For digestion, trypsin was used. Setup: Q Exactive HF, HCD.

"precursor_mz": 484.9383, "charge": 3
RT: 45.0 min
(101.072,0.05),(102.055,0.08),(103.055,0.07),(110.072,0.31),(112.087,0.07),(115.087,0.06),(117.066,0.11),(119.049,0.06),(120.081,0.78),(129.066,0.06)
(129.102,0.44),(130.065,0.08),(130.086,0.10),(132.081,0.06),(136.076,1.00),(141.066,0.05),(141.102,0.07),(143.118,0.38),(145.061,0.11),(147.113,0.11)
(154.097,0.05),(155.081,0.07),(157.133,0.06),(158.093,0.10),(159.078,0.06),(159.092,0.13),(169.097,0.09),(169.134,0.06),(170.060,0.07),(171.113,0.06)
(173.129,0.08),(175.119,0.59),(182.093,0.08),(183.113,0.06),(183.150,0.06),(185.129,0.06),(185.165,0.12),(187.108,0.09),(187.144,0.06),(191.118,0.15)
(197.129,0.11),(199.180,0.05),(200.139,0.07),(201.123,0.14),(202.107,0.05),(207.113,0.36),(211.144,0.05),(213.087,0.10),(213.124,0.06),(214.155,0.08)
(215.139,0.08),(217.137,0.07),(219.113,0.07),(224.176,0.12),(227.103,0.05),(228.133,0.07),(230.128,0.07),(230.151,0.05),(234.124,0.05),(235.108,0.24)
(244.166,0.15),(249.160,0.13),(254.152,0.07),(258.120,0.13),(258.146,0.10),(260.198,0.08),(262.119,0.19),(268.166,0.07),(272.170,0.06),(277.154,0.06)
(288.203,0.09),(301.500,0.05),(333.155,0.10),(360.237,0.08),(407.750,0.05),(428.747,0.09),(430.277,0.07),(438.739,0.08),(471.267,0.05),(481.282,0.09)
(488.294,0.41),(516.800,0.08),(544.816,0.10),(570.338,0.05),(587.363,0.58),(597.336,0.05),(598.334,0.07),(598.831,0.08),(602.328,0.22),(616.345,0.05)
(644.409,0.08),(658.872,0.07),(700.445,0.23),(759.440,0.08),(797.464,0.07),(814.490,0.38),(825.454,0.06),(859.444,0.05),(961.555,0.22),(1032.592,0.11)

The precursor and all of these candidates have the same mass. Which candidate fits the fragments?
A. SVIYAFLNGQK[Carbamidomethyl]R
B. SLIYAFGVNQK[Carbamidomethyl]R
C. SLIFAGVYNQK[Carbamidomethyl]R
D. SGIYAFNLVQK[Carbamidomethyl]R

Answer: D

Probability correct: 0.90
Peak assignments:
imm. Y	136.076
imm. F	120.081
y1	175.119
y4	587.363
y3	488.294
internal GI-CO	143.118
y6	814.490
internal YA-CO	207.113
internal YA	235.108
y5	700.445
y7	961.555
internal FN	262.119
internal AF-CO	191.118
internal IY-CO	249.160
y8	1032.592
b2	145.061
a2	117.066
internal AFN	333.155
y1-NH3	158.093
b3	258.146
y7 2+	481.282
y9 2+ isotope	598.831
y2	360.237
y8 2+	516.800
y9 2+	598.334
internal NL-CO	200.139
y6-NH3	797.464
internal AF	219.113
imm. R-NH3	112.087
internal NL	228.133
internal GI	171.113
internal IY	277.154
y6 2+	407.750
imm. Q	101.072
a3	230.151
y3-NH3	471.267
internal FN-CO	234.124
y4-NH3	570.338